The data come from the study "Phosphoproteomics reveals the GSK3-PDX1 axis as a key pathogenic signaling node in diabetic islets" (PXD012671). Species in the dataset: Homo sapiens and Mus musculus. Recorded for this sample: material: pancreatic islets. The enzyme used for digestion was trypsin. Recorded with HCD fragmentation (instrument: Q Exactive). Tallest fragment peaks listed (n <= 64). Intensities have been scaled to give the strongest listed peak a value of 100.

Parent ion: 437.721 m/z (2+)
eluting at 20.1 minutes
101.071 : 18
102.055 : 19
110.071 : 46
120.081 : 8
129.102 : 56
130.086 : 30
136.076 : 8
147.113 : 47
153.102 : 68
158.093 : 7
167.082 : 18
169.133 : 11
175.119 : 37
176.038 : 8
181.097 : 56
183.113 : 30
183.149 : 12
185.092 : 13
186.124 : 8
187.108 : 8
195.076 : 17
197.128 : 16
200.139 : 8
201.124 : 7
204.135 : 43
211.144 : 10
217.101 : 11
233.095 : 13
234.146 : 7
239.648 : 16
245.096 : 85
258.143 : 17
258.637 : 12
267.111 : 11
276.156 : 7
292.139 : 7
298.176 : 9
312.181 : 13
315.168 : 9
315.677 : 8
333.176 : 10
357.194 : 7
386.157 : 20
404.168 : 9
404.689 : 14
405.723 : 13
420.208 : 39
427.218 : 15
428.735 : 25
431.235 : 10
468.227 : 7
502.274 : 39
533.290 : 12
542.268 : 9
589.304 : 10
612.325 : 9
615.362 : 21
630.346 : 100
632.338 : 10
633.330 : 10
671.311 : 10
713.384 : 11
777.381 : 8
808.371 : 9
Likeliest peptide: PM(ox)PLSEGK (prob. 0.95)
Mods: oxidation on M2
Theoretical neutral mass: 873.4266 Da
Matched intensity: 51%
Backbone bonds with an ion: 7 of 7
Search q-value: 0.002
Taxon: Homo sapiens
Residues whose order the peaks leave open: none
Peak annotations: 102.055 [immonium E]; 129.102 [y1-H2O]; 130.086 [y1-NH3]; 147.113 [y1]; 181.097 [b2-CH4SO]; 186.124 [y2-H2O]; 187.108 [y2-NH3]; 204.135 [y2]; 217.101 [a2]; 245.096 [b2]; 258.143 [y5-H2O²⁺]; 258.637 [y5-NH3²⁺]; 298.176 [PLS internal]; 315.168 [y3-H2O]; 315.677 [y6²⁺]; 333.176 [y3]; 405.723 [p-CH4SO²⁺]; 420.208 [y4]; 427.218 [PLSE internal]; 533.290 [y5]; 542.268 [b5]; 630.346 [y6]; 671.311 [b6]; 713.384 [y7-CH4SO]; 777.381 [y7]